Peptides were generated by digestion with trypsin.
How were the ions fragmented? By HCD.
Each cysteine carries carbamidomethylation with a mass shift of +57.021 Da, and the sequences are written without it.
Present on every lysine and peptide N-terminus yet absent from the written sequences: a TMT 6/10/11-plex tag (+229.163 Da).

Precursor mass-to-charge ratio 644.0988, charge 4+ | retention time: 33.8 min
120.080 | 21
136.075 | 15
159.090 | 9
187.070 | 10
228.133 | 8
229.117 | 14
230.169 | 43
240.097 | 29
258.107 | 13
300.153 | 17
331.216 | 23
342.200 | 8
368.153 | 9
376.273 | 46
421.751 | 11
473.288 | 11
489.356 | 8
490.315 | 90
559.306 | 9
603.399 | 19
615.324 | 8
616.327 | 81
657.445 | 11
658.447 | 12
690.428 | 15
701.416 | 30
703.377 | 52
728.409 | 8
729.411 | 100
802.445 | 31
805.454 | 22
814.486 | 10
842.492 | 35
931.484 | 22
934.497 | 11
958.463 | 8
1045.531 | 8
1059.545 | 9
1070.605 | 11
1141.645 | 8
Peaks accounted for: {"y1": 376.273, "y2": 490.315, "y3": 603.399, "y4": 690.428, "y5": 805.454, "y6": 934.497, "b1": 331.216, "b3": 559.306, "b4": 616.327, "b5": 729.411, "b6": 842.492, "b8": 1070.605, "b9": 1141.645, "y2-NH3": 473.288, "y7-NH3": 1045.531, "a5": 701.416, "DA internal": 187.070, "IN internal": 228.133, "LD internal": 229.117, "EQ-H2O internal": 240.097, "EQ internal": 258.107, "LDA internal": 300.153, "ILD internal": 342.200, "whole tag": 230.169}
Call: TPMGIILDALEQQEDSINK
Reliability: secure
Competing matches: none in contention
Mods: only the fixed ones | Chemical formula: C106[13C]8H191N25[15N]2O37S | Theoretical neutral mass: 2572.3824 Da | Explained intensity: 73% | Bond coverage: 13 of 18 | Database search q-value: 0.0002 | Neutral mass: 2572.366 Da